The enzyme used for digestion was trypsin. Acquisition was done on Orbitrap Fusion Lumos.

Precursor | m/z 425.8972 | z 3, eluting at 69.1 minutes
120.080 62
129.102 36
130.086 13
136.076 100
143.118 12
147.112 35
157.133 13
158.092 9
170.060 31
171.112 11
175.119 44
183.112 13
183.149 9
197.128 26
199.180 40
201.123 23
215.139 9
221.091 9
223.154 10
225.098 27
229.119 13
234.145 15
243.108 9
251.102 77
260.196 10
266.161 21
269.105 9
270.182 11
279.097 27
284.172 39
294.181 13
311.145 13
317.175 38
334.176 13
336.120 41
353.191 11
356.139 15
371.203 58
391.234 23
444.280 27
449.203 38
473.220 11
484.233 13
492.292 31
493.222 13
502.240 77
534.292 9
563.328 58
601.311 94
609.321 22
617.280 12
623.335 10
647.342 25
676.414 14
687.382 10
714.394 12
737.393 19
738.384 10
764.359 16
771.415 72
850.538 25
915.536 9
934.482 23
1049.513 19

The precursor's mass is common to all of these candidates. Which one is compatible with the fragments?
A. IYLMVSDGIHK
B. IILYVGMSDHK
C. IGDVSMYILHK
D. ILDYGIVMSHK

D. Totals of matched b and y ions: 2 for A, 4 for B, 3 for C and 9 for D.

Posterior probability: 99%
Explained peaks:
129.102 → y1-H2O
130.086 → y1-NH3
136.076 → Y immonium
147.112 → y1
199.180 → a2
266.161 → y2-H2O
270.182 → internal-GIV
284.172 → y2
334.176 → internal-YGI
336.120 → internal-DYG
353.191 → y3-H2O
356.139 → internal-MSH
371.203 → y3
449.203 → internal-LDYG
484.233 → y4-H2O
502.240 → y4
601.311 → y5
714.394 → y6
771.415 → y7
934.482 → y8
1049.513 → y9